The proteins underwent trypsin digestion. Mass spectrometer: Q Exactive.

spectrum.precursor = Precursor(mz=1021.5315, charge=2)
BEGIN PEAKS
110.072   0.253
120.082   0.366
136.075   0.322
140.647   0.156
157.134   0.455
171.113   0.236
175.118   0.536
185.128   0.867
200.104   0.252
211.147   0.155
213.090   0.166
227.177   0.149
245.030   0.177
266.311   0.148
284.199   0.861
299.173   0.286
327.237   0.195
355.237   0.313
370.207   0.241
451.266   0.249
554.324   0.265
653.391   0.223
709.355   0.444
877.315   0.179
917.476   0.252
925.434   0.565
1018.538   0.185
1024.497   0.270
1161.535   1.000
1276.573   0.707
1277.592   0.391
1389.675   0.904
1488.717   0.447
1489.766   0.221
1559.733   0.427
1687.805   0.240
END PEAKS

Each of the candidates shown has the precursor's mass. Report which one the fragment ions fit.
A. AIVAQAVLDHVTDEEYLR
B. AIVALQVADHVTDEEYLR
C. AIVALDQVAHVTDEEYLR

Option: A; peptide: AIVAQAVLDHVTDEEYLR. Matched b and y fragment ions: 15 for A, 11 for B and 10 for C.

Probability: 99%
Ions assigned: H immonium = 110.072, Y immonium = 136.075, a2+ = 157.134, internal VA = 171.113, y1+ = 175.118, b2+ = 185.128, internal AQ = 200.104, b3+ = 284.199, internal VAQ = 299.173, a4+ = 327.237, b4+ = 355.237, internal VAQA = 370.207, y3+ = 451.266, b6+ = 554.324, b7+ = 653.391, y5+ = 709.355, y7+ = 925.434, y8+ = 1024.497, y9+ = 1161.535, y10+ = 1276.573, y11+ = 1389.675, y12+ = 1488.717, y14+ = 1687.805